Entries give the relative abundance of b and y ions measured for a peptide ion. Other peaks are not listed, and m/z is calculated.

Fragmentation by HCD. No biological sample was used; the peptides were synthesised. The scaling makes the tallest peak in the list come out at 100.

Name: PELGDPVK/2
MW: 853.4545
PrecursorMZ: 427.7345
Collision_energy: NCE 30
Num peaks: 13
147.113 41 y1
227.103 62 b2
246.181 9 y2
340.187 11 b3
343.234 100 y3
397.208 4 b4
458.261 4 y4
512.235 59 b5
515.282 17 y5
609.288 5 b6
628.366 58 y6
708.356 2 b7
757.409 44 y7

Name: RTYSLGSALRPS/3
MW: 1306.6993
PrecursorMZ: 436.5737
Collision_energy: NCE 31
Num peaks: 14
106.050 34 y1
203.103 32 y2
272.166 5 y5++
311.171 3 b5++
359.204 23 y3
421.219 16 b3
472.288 63 y4
508.251 100 b4
543.325 50 y5
621.336 26 b5
630.357 26 y6
678.357 39 b6
687.378 55 y7
765.389 8 b7

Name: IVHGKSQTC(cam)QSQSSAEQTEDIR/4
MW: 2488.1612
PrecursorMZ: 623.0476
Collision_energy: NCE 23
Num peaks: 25
175.119 7 y1
288.203 27 y2
381.193 20 y6++
403.230 13 y3
445.714 13 y7++
452.223 13 b12+++
481.233 20 y8++
532.273 47 y4
533.923 13 b15+++
570.285 13 b10++
576.937 13 b16+++
613.801 27 b11++
619.623 7 b17+++
633.320 100 y5
653.306 33 b18+++
677.830 40 b12++
721.346 33 b13++
759.677 7 y20+++
761.379 60 y6
764.862 53 b14++
800.381 80 b15++
864.902 47 b16++
890.421 40 y7
928.931 13 b17++
961.458 20 y8

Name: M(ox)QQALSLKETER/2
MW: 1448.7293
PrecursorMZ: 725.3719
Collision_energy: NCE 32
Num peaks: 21
175.119 23 y1
276.101 54 b2
304.162 5 y2
404.160 41 b3
405.209 23 y3
431.735 2 y7++
475.197 34 b4
488.277 3 y8++
523.796 5 y9++
534.252 31 y4
587.825 18 y10++
651.854 7 y11++
662.347 38 y5
675.313 3 b6
775.431 30 y6
862.463 100 y7
975.547 72 y8
1045.535 3 b9
1046.584 85 y9
1174.643 64 y10
1302.701 5 y11